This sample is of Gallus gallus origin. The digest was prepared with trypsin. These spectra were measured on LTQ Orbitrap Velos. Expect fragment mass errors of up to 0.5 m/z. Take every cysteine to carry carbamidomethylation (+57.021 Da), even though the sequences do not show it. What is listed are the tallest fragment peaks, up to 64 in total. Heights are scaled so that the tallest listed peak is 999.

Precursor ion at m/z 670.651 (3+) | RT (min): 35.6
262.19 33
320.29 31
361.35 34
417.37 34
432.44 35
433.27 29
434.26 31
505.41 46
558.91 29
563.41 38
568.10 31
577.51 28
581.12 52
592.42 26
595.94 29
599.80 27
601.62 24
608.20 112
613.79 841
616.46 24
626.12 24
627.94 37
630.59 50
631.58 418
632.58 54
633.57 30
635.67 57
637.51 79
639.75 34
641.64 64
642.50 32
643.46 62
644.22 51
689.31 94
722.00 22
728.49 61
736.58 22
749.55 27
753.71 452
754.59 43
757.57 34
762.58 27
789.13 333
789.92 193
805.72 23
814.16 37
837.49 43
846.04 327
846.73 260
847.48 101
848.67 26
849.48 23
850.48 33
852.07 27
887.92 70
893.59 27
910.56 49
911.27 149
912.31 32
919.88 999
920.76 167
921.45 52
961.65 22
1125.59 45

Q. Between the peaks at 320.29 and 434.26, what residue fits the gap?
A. The separation is 113.97, consistent with asparagine (N) at residue mass 114.04.

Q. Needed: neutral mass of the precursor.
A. By the relation M = (m/z − 1.00728) × 3, M is 2008.931 Da.

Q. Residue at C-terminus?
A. Lysine, symbol K.

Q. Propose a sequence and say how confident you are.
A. TAFNAEDTREM(ox)PFHVTK
Reliability: 0.99

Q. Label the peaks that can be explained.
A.
| m/z | ion |
|---|---|
| 728.49 | y6 |
| 689.31 | y11++ |
| 753.71 | y12++ |
| 789.13 | y13++ |
| 846.04 | y14++ |
| 919.88 | y15++ |
| 613.79 | y15+++ |
| 320.29 | b3 |
| 434.26 | b4 |
| 850.48 | b8 |
| 911.27 | y15-NH3++ |
| 631.58 | y10++ or y5 |

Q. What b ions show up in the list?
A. b3, b4 and b8.

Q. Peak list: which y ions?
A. y6, y11, y12, y13, y14 and y15.

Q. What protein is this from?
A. Ovalbumin-related protein X (SERPINB14C, P01013), residues 31 to 47; number of other genes with the same peptide: 1.

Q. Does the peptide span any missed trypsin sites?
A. Cleavage was missed after R9, for a total of 1.